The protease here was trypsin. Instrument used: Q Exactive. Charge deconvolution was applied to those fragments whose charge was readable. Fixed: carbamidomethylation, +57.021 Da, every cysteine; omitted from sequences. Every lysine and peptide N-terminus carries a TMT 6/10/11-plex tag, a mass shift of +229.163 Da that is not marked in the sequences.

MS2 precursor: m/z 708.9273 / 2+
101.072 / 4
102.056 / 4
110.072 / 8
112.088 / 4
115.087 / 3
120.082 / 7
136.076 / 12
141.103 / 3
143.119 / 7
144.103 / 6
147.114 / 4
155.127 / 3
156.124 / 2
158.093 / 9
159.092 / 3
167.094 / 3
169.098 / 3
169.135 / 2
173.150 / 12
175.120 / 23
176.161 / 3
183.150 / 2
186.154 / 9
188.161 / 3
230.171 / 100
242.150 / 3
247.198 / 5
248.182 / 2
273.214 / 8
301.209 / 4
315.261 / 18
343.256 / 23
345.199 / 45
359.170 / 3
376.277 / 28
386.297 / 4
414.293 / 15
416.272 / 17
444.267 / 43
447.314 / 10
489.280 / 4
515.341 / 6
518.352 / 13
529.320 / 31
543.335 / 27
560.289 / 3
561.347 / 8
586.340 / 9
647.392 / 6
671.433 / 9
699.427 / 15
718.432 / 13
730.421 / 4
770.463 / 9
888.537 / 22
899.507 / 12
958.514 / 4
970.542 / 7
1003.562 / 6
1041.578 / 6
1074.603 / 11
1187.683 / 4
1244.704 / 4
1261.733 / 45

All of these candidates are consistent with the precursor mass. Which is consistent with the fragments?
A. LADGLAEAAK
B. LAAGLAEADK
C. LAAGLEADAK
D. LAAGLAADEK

The peptide is LADGLAEAAK (A). Number of matched b and y ions: 17 for A, 6 for B, 8 for C and 6 for D.

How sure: firm
Peak annotations: 376.277 [y1+] | 447.314 [y2+] | 518.352 [y3+] | 647.392 [y4+] | 718.432 [y5+] | 888.537 [y7+] | 1003.562 [y8+] | 1074.603 [y9+] | 343.256 [b1+] | 414.293 [b2+] | 529.320 [b3+] | 586.340 [b4+] | 699.427 [b5+] | 770.463 [b6+] | 899.507 [b7+] | 970.542 [b8+] | 1041.578 [b9+] | 315.261 [a1+] | 386.297 [a2+] | 671.433 [a5+] | 242.150 [int. GLA] | 102.056 [imm E] | 230.171 [cleaved tag]